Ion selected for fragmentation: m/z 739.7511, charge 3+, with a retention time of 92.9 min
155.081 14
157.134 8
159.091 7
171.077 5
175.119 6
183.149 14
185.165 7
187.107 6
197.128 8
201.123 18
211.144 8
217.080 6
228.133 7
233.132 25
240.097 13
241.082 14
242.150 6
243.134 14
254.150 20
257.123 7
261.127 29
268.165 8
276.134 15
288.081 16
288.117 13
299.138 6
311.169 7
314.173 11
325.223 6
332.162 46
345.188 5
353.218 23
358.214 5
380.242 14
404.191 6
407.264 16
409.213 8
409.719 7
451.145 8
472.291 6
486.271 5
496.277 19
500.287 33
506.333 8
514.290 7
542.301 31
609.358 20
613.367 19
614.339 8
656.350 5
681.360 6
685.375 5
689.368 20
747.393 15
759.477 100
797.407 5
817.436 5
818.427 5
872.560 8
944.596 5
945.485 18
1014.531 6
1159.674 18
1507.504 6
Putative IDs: {"M(ox)IAPLFQQLSEAIPGVVFIK": "99%"}
PTMs: oxidation on M1 | Theoretical neutral mass: 2216.2279 Da | Precursor mass error: +1.6 ppm | Explained intensity: 57% | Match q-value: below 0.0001 | Organism: Phaeodactylum tricornutum | Neutral mass: 2216.231 Da | Stretches of unproven order: M1-I2, P4-L5, S10-A12, P14-V16, F18-K20
Peaks accounted for:
  197.13 b2-64
  233.13 a2
  254.15 internal-PGV
  261.13 b2
  268.17 b3-64
  288.12 internal-SEA
  314.17 internal-EAI
  332.16 b3
  353.22 internal-PGVV
  358.21 internal-PLF
  380.24 y7^2
  404.19 internal-FQQ
  407.26 y3
  486.27 internal-PLFQ
  500.29 internal-PGVVF
  506.33 y4
  542.30 b5
  613.37 internal-PGVVFI
  689.37 b6
  759.48 y7
  872.56 y8
  945.49 b8
  1159.67 y11

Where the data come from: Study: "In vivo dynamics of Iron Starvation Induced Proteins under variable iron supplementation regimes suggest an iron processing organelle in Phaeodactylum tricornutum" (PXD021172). The sample originates from Phaeodactylum tricornutum. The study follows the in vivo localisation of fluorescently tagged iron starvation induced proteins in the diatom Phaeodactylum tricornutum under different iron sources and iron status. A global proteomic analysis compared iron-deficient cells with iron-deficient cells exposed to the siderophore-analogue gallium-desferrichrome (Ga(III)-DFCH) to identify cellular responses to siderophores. Cells grown in Mf medium, then 3 days iron-deficient ± 1 µM Ga(III)-DFCH; sonication with digitonin, acetone precipitation, trypsin digestion, ZipTip desalting; nanoLC C18 50 cm, 2 h gradient, Q Exactive Plus, HCD Top20 DDA. Experimental condition: material: cells. Protease: trypsin. These spectra were measured on Q Exactive Plus.